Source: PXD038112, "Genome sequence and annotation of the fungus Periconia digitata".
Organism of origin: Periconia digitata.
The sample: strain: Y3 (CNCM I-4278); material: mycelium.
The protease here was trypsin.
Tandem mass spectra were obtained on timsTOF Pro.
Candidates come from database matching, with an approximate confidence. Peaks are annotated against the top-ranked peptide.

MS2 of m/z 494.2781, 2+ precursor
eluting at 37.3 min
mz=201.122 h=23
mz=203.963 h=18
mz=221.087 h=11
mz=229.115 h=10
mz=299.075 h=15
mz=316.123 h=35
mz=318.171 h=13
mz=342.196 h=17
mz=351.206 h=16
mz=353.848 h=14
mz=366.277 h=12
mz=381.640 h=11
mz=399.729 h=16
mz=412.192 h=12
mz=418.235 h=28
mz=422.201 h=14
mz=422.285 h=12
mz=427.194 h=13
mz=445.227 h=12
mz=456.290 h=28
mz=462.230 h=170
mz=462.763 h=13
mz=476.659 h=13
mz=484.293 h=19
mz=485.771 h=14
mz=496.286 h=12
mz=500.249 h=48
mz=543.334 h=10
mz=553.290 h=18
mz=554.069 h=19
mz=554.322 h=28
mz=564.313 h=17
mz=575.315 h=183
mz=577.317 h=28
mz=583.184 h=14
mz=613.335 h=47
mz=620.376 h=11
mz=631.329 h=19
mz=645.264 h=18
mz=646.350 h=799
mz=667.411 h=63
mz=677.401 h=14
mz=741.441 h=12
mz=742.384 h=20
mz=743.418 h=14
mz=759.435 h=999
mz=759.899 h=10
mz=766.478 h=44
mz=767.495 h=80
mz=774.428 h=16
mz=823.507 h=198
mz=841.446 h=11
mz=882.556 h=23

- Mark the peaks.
  462.230 is y3, 575.315 is y4, 646.350 is y5, 759.435 is y6, 229.115 is b2, 342.196 is b3, 841.446 is b7, 201.122 is a2, 500.249 is int(AIWE)

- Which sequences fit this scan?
  DLLAIWEK (near certain)

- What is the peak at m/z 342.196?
  m/z 342.196 is identified as b3, representing the first 3 residues (DLL), charge 1+.

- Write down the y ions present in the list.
  y3, y4, y5 and y6.

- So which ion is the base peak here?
  For m/z 759.435, the assignment is y6: the last 6 residues (LAIWEK), charge 1+.

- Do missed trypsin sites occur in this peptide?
  Count: 0.